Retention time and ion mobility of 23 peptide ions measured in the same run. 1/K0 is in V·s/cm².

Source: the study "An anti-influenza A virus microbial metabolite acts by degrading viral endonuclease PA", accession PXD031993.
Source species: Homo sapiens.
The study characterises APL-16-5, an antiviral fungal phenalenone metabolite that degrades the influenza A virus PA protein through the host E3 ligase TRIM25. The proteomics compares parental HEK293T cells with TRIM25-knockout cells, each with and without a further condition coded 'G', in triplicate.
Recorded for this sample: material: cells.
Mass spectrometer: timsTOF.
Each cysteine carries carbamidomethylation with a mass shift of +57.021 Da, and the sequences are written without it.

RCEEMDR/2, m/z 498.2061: 6.7 min, 1/K0 0.828
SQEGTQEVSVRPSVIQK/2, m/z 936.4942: 24.4 min, 1/K0 1.150
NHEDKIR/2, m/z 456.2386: 3.3 min, 1/K0 0.815
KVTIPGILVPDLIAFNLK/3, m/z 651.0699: 87.5 min, 1/K0 0.871
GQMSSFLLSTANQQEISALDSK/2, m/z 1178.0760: 70.4 min, 1/K0 1.282
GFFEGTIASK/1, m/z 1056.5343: 42.7 min, 1/K0 1.273
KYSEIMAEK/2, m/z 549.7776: 13.4 min, 1/K0 0.878
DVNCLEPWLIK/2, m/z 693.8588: 71.4 min, 1/K0 0.965
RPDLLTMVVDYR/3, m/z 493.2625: 66.6 min, 1/K0 0.827
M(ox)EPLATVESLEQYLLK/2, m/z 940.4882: 89.1 min, 1/K0 1.150
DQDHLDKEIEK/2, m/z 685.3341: 10.5 min, 1/K0 0.976
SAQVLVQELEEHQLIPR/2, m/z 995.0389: 70.3 min, 1/K0 1.253
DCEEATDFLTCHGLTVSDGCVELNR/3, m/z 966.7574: 66.6 min, 1/K0 1.022
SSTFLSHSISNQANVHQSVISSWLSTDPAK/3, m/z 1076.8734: 63.5 min, 1/K0 1.146
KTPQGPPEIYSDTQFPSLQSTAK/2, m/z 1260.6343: 52.0 min, 1/K0 1.328
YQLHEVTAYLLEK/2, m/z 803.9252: 55.6 min, 1/K0 1.081
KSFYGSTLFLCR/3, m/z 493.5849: 51.4 min, 1/K0 0.799
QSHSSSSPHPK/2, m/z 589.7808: 1.9 min, 1/K0 0.912
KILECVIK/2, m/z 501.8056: 25.6 min, 1/K0 0.860
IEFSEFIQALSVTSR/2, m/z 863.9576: 86.5 min, 1/K0 1.079
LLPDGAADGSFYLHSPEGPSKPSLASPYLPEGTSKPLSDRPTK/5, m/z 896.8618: 56.7 min, 1/K0 1.107
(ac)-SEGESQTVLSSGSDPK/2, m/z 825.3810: 28.1 min, 1/K0 1.124
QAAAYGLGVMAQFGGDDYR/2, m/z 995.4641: 68.6 min, 1/K0 1.159